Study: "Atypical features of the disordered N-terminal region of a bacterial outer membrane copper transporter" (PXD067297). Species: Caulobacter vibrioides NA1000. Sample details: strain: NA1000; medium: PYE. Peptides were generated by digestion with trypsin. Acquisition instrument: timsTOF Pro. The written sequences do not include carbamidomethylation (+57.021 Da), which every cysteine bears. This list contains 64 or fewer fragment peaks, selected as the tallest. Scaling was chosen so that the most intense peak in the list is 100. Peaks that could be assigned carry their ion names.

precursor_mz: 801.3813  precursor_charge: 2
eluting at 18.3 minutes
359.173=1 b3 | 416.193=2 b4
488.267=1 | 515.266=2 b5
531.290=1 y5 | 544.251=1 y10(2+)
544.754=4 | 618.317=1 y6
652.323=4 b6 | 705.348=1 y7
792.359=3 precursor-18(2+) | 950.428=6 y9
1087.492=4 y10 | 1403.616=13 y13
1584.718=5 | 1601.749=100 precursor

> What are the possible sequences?
VVCGVHNMSSVEAGR - 0.99

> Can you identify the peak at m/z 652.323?
The annotation at m/z 652.323 is b6, which stands for the first 6 residues (VVCGVH), charge 1+.

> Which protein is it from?
Acid phosphatase (CCNA_00363, A0A0H3C548), residues 190 to 204.